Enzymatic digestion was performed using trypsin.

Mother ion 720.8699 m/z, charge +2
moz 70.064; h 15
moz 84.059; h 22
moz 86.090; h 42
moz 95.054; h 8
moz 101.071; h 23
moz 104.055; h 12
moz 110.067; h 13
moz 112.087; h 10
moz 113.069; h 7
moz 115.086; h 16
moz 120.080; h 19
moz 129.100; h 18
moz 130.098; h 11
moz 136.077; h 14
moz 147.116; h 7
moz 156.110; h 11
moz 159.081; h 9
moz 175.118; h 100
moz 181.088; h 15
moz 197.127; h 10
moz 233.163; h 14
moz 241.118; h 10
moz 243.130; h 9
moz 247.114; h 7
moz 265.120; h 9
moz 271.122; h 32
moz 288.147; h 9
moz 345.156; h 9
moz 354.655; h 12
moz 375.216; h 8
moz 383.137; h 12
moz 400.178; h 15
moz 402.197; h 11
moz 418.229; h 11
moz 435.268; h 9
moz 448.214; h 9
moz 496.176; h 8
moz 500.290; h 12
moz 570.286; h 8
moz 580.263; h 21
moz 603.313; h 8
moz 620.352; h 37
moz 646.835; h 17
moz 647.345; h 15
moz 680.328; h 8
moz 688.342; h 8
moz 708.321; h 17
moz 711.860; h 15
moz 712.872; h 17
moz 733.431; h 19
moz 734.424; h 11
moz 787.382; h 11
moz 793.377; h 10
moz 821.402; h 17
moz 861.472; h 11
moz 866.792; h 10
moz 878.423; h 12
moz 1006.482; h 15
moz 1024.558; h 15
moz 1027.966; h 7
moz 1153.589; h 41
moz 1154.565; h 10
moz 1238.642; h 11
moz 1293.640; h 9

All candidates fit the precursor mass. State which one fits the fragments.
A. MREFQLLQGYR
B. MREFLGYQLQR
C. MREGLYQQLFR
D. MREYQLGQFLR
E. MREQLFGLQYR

Answer: D, MREYQLGQFLR.

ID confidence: 99%
Fragment ions: 175.12 (y1); 1153.59 (b9); 620.35 (y5); 271.12 (b2-17); 101.07 (Q immonium); 580.26 (b4); 120.08 (F immonium); 733.43 (y6); 708.32 (b5); 646.84 (y10-17^2); 821.40 (b6); 400.18 (b3-17); 1006.48 (b8); 711.86 (prec-18^2); 1024.56 (y8); 647.35 (y10-17^2 M+1); 136.08 (Y immonium); 878.42 (b7); 104.06 (M immonium); 354.66 (b5^2); 402.20 (b6-18^2); 734.42 (y6 M+1); 418.23 (y3-17); 861.47 (y7); 112.09 (R-17 immonium); 288.15 (b2); 435.27 (y3); 603.31 (y5-17); 680.33 (a5)